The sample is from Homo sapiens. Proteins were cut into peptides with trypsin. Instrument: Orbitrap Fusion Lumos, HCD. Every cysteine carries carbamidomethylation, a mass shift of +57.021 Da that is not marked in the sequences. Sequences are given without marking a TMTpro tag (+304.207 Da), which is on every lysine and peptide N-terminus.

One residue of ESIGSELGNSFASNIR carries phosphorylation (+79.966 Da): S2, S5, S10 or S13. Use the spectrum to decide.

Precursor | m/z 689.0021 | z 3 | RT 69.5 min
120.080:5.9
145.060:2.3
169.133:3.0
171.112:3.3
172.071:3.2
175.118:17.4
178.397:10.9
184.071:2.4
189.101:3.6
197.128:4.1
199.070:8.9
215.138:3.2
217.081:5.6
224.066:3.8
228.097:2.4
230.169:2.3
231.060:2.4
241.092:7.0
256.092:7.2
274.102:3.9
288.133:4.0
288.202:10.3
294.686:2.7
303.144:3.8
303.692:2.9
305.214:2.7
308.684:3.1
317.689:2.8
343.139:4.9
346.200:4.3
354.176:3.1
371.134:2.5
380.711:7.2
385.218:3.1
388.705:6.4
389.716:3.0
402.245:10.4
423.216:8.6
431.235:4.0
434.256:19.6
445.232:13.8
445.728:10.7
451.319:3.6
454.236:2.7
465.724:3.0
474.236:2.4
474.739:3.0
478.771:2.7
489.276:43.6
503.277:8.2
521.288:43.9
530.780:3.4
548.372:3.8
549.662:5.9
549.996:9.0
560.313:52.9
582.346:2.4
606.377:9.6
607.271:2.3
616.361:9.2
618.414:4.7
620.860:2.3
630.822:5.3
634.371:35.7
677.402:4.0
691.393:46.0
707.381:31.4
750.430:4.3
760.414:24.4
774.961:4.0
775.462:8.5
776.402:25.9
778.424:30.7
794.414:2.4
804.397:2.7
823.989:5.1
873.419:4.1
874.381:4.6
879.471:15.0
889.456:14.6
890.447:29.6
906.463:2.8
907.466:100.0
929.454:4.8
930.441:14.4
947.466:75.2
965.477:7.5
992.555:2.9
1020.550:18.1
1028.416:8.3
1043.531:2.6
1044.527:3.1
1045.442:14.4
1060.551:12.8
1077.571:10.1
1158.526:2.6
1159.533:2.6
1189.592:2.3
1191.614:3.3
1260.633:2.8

Modified at S10: ESIGSELGNS(+79.97)FASNIR. The evidence from y4 at 489.276, y5 at 560.313 and y6 at 707.381 fits S10 and not S13. The ion evidence from b5 at 778.424, b6 at 907.466 and b7 at 1020.550 matches a modified S10 and not a modification on S5. The assignment to S10 agrees with b2 at 521.288, b4 at 691.393 and b6 at 907.466, while the assignment to S2 does not.

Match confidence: almost certain
Fragment ions:
- 120.080: imm. F
- 145.060: int. GS
- 171.112: int. IG
- 172.071: int. GN
- 175.118: y1
- 199.070: int. SE-H2O
- 217.081: int. SE
- 256.092: int. GSE-H2O
- 274.102: int. GSE
- 288.202: y2
- 305.214: whole tag
- 385.218: y3-NH3
- 388.705: y7-H3PO4++
- 402.245: y3
- 434.256: b1
- 445.728: y8-H3PO4++
- 474.236: y9-H3PO4++
- 489.276: y4
- 503.277: b2-H2O
- 521.288: b2
- 530.780: y10-H3PO4++
- 560.313: y5
- 606.377: a3
- 616.361: b3-H2O
- 634.371: b3
- 691.393: b4
- 707.381: y6
- 750.430: a5
- 760.414: b5-H2O
- 776.402: y7-H3PO4
- 778.424: b5
- 874.381: y7
- 879.471: a6
- 889.456: b6-H2O
- 890.447: y8-H3PO4
- 907.466: b6
- 947.466: y9-H3PO4
- 992.555: a7
- 1020.550: b7
- 1028.416: y9-NH3
- 1045.442: y9
- 1060.551: y10-H3PO4
- 1077.571: b8
- 1158.526: y10
- 1159.533: y10 13C
- 1189.592: y11-H3PO4
- 1191.614: b9
- 1260.633: b10-H3PO4